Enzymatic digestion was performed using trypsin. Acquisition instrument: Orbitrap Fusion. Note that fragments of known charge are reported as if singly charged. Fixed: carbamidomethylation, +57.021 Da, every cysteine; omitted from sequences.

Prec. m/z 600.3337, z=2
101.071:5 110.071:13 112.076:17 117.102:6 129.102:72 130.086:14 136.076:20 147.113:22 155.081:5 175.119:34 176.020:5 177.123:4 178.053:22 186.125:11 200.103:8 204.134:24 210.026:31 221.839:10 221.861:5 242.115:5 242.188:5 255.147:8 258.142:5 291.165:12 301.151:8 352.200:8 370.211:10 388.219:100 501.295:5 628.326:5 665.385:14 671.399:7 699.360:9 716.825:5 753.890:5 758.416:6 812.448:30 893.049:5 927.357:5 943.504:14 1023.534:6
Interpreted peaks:
147.11  y1
204.13  y2
291.17  y3
388.22  y4
501.30  y5
671.40  y7
186.13  b2
301.15  b3
628.33  b6
699.36  b7
812.45  b8
129.10  y1-H2O
130.09  y1-NH3
370.21  y4-H2O
242.12  internal-PSG
Putative peptide: KGDEVVALPSGK, very high
Mods: none
Chemical formula: C52H90N14O18
Calculated mass: 1198.6558 Da
Error: -2.4 ppm
Explained intensity: 55%
Bond coverage: 9 of 11
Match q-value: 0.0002
Neutral mass: 1198.653 Da
Residues whose order the peaks leave open: K1-G2, E4-V5